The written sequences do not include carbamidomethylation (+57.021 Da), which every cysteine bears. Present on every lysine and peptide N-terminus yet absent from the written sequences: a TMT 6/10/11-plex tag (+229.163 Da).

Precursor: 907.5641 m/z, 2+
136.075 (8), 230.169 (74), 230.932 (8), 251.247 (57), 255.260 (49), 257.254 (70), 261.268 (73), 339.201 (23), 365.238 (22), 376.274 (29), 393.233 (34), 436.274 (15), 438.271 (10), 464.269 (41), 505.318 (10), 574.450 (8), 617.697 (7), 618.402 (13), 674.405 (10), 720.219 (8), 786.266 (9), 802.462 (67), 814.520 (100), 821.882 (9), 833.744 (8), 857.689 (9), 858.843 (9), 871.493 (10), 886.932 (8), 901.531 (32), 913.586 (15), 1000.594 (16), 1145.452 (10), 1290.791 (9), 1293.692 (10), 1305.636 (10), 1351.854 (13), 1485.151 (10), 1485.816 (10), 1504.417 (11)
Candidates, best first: {"YAPLQVVPVIEK": "firm, 99%"}
PTMs: only the fixed ones
Elemental formula: C81[13C]8H146N16[15N]2O21
Calculated mass: 1813.1119 Da
Precursor mass error: +1.0 ppm
Residues the ladder does not order: P3-L4, P8-V9
Identified fragments:
376.274	y1 +K
505.318	y2 +E
618.402	y3 +I
814.520	y5 +PV
913.586	y6 +V
393.233	b1 +Y
464.269	b2 +A
674.405	b4 +PL
802.462	b5 +Q
901.531	b6 +V
1000.594	b7 +V
365.238	a1
436.274	a2
339.201	PLQ internal
438.271	PLQV internal
136.075	imm. Y
230.169	whole tag

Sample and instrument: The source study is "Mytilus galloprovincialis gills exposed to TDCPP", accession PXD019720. The sample derives from Mytilus galloprovincialis. Experimental condition: run type: fraction series; material: gills; mixed conditions: control, solvent control (acetone) and TDCPP 10 µg/L at 7 and 28 days; extract: high pH reversed-phase peptide fraction; fraction: fraction 6. Peptides were produced with trypsin as the protease. The spectra were recorded on LTQ Orbitrap Elite.